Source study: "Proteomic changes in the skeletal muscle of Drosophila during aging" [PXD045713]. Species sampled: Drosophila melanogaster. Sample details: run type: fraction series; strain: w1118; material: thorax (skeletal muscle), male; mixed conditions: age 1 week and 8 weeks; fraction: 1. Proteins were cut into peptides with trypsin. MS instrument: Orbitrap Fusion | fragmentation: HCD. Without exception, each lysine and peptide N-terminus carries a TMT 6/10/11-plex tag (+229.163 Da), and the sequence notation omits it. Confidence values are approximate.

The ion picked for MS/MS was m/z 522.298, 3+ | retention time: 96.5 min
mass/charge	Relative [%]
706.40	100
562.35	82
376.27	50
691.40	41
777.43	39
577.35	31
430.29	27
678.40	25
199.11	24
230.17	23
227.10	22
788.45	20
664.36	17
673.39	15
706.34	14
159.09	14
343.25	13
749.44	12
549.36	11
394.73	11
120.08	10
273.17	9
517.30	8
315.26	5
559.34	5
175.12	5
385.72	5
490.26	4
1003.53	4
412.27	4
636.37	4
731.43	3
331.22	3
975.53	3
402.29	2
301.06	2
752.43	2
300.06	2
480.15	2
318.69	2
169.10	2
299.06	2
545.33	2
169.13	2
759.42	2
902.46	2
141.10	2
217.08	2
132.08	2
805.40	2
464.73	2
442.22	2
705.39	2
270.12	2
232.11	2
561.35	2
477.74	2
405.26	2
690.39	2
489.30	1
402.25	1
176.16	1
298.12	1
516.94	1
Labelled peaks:
- y1 +K, 376.27
- y2 +W, 562.35
- y3 +E, 691.40
- y4 +P, 788.45
- y4^2, 394.73
- b1 +L, 343.25
- b2 +S, 430.29
- b3 +F, 577.35
- b4 +E, 706.40
- b5 +A, 777.43
- b7 +PE, 1003.53
- y2-17, 545.33
- y2-17^2, 273.17
- y3-18, 673.39
- y4-18^2, 385.72
- b2-18, 412.27
- b3-18, 559.34
- b5-18, 759.42
- a1, 315.26
- a2, 402.29
- a3, 549.36
- a4, 678.40
- a5, 749.44
- a7, 975.53
- internal AP-28, 141.10
- internal AP, 169.10
- internal PE-28, 199.11
- internal PE, 227.10
- imm F, 120.08
- imm W, 159.09
- tag ion, 230.17
First choice: LSFEAPEWK
ID confidence: confident
Other possibilities: none in contention
PTMs: only the fixed ones; Formula: C69[13C]8H115N13[15N]2O19; Calculated mass: 1563.8703 Da; Intensity explained: 86%; Bond coverage: 8 of 8; Taxon: Drosophila melanogaster; Precursor neutral mass: 1563.872 Da